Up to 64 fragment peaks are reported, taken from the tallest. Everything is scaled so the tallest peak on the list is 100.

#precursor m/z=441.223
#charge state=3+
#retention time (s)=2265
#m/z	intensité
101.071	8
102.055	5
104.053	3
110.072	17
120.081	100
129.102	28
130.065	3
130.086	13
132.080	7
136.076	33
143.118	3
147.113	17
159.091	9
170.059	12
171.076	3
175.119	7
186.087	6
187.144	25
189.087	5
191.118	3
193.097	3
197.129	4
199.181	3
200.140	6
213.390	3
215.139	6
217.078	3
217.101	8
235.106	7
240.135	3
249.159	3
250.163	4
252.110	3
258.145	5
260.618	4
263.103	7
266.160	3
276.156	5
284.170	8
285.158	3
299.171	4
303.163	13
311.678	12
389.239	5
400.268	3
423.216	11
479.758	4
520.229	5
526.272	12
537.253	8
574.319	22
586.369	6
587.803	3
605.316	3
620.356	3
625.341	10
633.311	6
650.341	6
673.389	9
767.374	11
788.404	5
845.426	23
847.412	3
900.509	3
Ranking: {"FDTLGYVNQHK": 0.99}
Intensity explained: 58%
Cleavages seen: 8 of 10
Precursor neutral mass: 1320.647 Da
Residues the ladder does not order: F1-D2, N8-Q9
What each peak is:
- Q immonium, 101.071
- H immonium, 110.072
- F immonium, 120.081
- y1-H2O, 129.102
- y1-NH3, 130.086
- Y immonium, 136.076
- y1, 147.113
- internal TL-CO, 187.144
- internal TL-H2O, 197.129
- internal TL, 215.139
- a2, 235.106
- b2, 263.103
- y2-H2O, 266.160
- y2, 284.170
- y7^2+, 423.216
- y8^2+, 479.758
- y4, 526.272
- y5, 625.341
- y6, 788.404
- y7, 845.426
Further peaks fit a co-eluting peptide: WVHNIVGQIEK/3 at m/z 441.58, with y2 276.156, y3 389.239, b4 537.253, y5 574.319, b5 650.341, y6 673.389, y8 900.509

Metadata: This sample is of Maribacter sp. MAR_2009_72 origin. Recorded for this sample: strain: MAR_2009_72 (DSM 29384); material: cells; medium: HaHa_100V with 0.3 g/L casamino acids; treatment: galactose; dose: 2 g/L; time: harvest at OD600 0.25. Protein digestion was performed with trypsin. Data were collected with HCD fragmentation on Q Exactive HF.